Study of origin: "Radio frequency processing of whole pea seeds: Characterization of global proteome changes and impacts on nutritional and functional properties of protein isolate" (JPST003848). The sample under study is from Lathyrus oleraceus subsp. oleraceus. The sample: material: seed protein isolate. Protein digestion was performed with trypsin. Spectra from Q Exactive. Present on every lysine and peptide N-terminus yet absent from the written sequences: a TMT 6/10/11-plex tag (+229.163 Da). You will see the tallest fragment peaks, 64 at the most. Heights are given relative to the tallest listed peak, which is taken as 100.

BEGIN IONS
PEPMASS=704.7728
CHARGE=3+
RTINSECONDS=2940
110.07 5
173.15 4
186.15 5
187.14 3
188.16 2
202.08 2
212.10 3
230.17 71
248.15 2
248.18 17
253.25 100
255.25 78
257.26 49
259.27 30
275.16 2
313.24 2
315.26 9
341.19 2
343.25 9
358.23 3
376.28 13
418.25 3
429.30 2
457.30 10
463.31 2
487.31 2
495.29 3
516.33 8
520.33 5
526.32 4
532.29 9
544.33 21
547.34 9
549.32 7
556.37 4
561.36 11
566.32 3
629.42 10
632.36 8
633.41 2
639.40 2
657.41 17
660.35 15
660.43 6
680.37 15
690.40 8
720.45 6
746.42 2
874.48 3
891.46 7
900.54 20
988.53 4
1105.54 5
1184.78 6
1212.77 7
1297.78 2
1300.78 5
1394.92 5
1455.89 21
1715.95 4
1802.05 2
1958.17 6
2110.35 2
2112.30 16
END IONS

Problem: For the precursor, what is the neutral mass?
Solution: 2111.297 Da, found by subtracting 1.00728 from the m/z and multiplying the difference by 3.

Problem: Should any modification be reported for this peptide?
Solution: No, none.

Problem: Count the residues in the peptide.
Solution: Residue count: 13.

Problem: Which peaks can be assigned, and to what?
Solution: [(376.28, "y(1)"), (561.36, "y(3)"), (690.40, "y(4)"), (900.54, "y(6)"), (1455.89, "y(9)"), (343.25, "b(1)"), (457.30, "b(2)"), (544.33, "b(3)"), (657.41, "b(4)"), (1212.77, "b(7)"), (487.31, "y(2)-NH3"), (526.32, "b(3)-H2O"), (639.40, "b(4)-H2O"), (315.26, "a(1)"), (429.30, "a(2)"), (516.33, "a(3)"), (629.42, "a(4)"), (1184.78, "a(7)"), (2112.30, "precursor"), (556.37, "internal PTK"), (230.17, "tag ion")]

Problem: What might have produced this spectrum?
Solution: INSIPTKPIEGQK
Confidence in the match: 0.99
Not ruled out: none found